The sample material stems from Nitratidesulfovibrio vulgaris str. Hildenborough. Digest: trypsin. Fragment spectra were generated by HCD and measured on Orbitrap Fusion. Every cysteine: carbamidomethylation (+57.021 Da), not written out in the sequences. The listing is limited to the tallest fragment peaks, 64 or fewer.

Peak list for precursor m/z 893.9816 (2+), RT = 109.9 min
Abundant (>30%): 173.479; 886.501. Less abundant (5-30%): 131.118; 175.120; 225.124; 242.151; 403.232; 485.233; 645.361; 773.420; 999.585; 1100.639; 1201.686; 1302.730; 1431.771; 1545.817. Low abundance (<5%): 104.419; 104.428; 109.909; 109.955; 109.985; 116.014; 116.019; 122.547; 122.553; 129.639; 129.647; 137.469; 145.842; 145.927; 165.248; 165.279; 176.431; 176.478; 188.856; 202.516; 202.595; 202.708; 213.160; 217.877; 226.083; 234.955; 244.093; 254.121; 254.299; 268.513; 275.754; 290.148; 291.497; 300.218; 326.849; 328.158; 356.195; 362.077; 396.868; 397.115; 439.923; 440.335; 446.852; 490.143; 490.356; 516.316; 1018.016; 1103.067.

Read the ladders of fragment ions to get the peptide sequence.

The 2+ precursor ion, m/z 893.9816, has neutral mass 1785.949 Da.

The y ladder begins at 19.018 (water plus a proton) and is read from the C-terminus:
y1 175.120: +156.102 = R
y2 290.148: +115.028 = D
y3 403.232: +113.084 = L/I
y4 516.316: +113.084 = L/I
y5 645.361: +129.045 = E
y6 773.420: +128.059 = Q
y7 886.501: +113.081 = L/I
y8 999.585: +113.084 = L/I
y9 1100.639: +101.054 = T
y10 1201.686: +101.047 = T
y11 1302.730: +101.044 = T
y12 1431.771: +129.041 = E
y13 1545.817: +114.046 = N
Last y ion to whole peptide (MH+): 241.14 = a gap that could be L/I + Q

b series | from N-terminus | start H+ (1.007):
b2 242.151: +241.144 = a gap that could be L/I + Q
b3 356.195: +114.044 = N
b4 485.233: +129.038 = E

Together the steps give {241.144}NETTTLLQELLDR, with each open stretch written as its mass. L is written for L/I.

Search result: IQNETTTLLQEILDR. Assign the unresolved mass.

IQ weighs 241.143, for the gap of 241.144.
Whole peptide: calculated 1785.947 Da, measured 1785.949.

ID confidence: very high
Peak identities:
mz,ion
886.501,y7
242.151,b2
1302.730,y11
1545.817,y13
1201.686,y10
999.585,y8
1100.639,y9
773.420,y6
175.120,y1
645.361,y5
403.232,y3
1431.771,y12
225.124,b2-NH3
485.233,b4
290.148,y2
356.195,b3
244.093,int(NE)
516.316,y4
226.083,int(NE-H2O)